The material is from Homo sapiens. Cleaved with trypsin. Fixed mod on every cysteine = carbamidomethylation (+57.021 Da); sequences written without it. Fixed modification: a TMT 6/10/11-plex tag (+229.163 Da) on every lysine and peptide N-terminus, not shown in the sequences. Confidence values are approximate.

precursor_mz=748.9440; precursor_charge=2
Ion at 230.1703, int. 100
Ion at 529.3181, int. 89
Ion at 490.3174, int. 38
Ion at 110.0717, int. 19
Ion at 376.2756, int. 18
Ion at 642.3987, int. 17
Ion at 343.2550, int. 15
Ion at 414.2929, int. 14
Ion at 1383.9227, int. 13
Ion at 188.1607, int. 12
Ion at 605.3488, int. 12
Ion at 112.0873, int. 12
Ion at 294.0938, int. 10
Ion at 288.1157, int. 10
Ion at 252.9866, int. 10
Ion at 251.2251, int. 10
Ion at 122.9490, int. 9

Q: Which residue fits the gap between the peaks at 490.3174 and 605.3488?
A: The peaks are 115.0314 apart, matching aspartate (D) with residue mass 115.0269.

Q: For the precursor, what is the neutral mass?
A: 1495.873 Da, which is the difference m/z − 1.00728 multiplied by 2.

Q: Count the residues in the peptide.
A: 9 residues long.

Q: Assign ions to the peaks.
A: cleaved tag 230.17, b3 529.32, y2 490.32, imm H 110.07, y1 376.28, b4 642.40, b1 343.26, b2 414.29, y3 605.35

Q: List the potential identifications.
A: LADLHLDNK, 0.99

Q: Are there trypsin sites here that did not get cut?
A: None present.

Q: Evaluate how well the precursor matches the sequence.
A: The theoretical value, m/z 748.9455, yields a relative error of -2.0 ppm.

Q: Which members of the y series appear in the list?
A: y1, y2 and y3.

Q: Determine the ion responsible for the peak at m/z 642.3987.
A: The m/z 642.3987 peak is b4, meaning the first 4 residues (LADL), charge 1+.